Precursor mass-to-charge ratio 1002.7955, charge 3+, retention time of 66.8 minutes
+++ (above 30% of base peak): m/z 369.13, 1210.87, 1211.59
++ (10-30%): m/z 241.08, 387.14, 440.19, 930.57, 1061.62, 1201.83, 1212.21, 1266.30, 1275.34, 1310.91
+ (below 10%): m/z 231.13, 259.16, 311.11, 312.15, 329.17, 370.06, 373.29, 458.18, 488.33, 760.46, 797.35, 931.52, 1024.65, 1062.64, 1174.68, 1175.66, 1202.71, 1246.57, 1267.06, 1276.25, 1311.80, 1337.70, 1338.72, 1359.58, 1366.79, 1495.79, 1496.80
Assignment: EEQAEPDGTEEAD[-18.0106]KSAYLMGLNSADLLK - 0.10 or EEQAEPD[-18.0106]GTEEADKSAYLMGLNSADLLK - 0.10 or EEQAEPDGT[-18.0106]EEADKSAYLMGLNSADLLK - 0.05 or EEQAEPDGTEE[-18.0106]ADKSAYLMGLNSADLLK - 0.05
The peaks do not settle the modification site.
Observed mass: 3005.365 Da
Ions assigned under the best match: 231.13 -> a2 | 241.08 -> b2-H2O | 259.16 -> b2 | 369.13 -> b3-H2O | 370.06 -> b3-H2O isotope | 373.29 -> y3 | 387.14 -> b3 | 440.19 -> b4-H2O | 458.18 -> b4 | 488.33 -> y4 | 760.46 -> y7 | 930.57 -> y9 | 931.52 -> y9 isotope | 1061.62 -> y10 | 1062.64 -> y10 isotope | 1174.68 -> y11 | 1175.66 -> y11 isotope | 1201.83 -> y23-H2O++ | 1210.87 -> y23++ | 1266.30 -> y24-H2O++ | 1275.34 -> y24++ | 1310.91 -> y25++ | 1337.70 -> y12 | 1338.72 -> y12 isotope | 1495.79 -> y14 | 1496.80 -> y14 isotope

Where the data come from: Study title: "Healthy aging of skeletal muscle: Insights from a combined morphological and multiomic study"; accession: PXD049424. The sample was obtained from Homo sapiens. Recorded for this sample: material: skeletal muscle biopsy; clinical group: healthy (no neuromuscular disorder); extract: whole tissue protein lysate, tryptic digest. The protease used was trypsin. Spectra were acquired by HCD fragmentation; the instrument was Orbitrap Fusion Lumos. Fragments were measured at unit resolution, so match them within 0.5 m/z.